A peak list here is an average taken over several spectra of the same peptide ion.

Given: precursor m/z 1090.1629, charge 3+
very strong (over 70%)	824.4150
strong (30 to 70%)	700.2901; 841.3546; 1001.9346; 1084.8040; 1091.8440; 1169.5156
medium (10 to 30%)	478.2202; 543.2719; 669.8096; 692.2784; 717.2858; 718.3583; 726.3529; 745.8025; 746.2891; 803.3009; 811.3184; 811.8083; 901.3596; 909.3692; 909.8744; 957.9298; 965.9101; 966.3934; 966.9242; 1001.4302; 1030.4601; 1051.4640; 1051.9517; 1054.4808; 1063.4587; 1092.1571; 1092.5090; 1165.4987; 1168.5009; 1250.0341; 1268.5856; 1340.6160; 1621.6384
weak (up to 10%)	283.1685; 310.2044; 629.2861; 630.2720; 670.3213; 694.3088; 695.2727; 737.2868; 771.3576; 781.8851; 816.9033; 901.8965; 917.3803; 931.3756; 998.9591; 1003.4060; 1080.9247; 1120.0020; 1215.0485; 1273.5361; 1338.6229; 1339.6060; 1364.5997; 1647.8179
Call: TQEAINNC[Carbamidomethyl]VENC[Carbamidomethyl]GMPVLAVNNVFESEMAK - strong
Modified residues: carbamidomethylation on C8 and carbamidomethylation on C12
Formula: C135H218N38O48S4
Explained intensity: 36%
Cleavages seen: 13 of 28
Annotation: 310.2044 = internal-PVL | 478.2202 = y(4) | 543.2719 = b(5) | 669.8096 = y(12)++ | 670.3213 = y(12)++ 13C | 694.3088 = y(6) | 726.3529 = y(13)++ | 771.3576 = b(7) | 824.4150 = y(15)++ | 841.3546 = y(7) | 931.3756 = b(8) | 1030.4601 = b(9) | 1054.4808 = y(9) | 1120.0020 = y(20)++ | 1168.5009 = y(10) | 1169.5156 = y(21)++ | 1273.5361 = b(11) | 1338.6229 = y(12) | 1339.6060 = y(12) 13C | 1340.6160 = y(12) 13C2 | 1621.6384 = b(14) | 1647.8179 = y(15)

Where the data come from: The analysed material came from Zea mays. Fragmentation used: CID.